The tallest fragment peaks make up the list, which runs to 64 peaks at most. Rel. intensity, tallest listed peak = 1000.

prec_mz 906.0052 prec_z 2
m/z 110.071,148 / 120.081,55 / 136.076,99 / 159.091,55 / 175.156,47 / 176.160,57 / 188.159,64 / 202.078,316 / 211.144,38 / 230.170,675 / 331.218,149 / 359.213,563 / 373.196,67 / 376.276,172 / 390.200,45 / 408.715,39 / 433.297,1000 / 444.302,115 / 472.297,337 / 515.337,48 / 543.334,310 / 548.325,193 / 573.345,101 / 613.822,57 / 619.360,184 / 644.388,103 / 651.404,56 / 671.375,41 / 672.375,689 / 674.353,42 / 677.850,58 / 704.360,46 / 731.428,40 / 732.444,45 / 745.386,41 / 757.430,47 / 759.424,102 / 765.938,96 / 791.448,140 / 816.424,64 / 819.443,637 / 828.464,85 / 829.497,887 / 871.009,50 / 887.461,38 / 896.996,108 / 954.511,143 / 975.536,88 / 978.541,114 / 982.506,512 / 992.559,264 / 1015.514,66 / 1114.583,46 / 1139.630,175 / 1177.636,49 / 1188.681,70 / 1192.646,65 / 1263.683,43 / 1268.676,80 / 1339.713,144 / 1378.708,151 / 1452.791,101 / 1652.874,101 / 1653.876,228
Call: [+229.1629]-EIAEFYPLAN[+0.9840]GK[+229.1629] 99%
Monoisotopic mass: 1809.9918 Da | Intensity explained: 76% | Cleavages seen: 11 of 11 | Observed mass: 1809.996 Da | Stretches of unproven order: none
Identified fragments: {"imm(F)": 120.08, "imm(Y)": 136.08, "PL internal": 211.14, "intact tag": 230.17, "a1": 331.22, "b1": 359.21, "y1": 376.28, "y2": 433.30, "a2": 444.30, "b2": 472.30, "a3": 515.34, "b3": 543.33, "y3": 548.33, "y4": 619.36, "b4": 672.38, "y5": 732.44, "a5": 791.45, "b5": 819.44, "y6": 829.50, "p-H2O^2": 897.00, "a6": 954.51, "y7-NH3": 975.54, "b6": 982.51, "y7": 992.56, "y8": 1139.63, "b8": 1192.65, "b9": 1263.68, "y9": 1268.68, "y10": 1339.71, "b10": 1378.71, "y11": 1452.79}

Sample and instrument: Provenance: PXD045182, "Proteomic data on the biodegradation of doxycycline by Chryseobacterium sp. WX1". The sample was taken from Chryseobacterium sp. P567. Cells lysed in 8 M urea/1% SDS with sonication, BCA quantified, reduced, alkylated, digested; peptides TMT-labelled, pooled, fractionated by high-pH C18 UPLC; fractions analysed on Orbitrap Exploris 480. Conditions of this sample: strain: WX1; material: cells; time: 24 h; medium: doxycycline degradation medium. Protease used: trypsin. Recorded with HCD fragmentation (instrument: Orbitrap Exploris 480).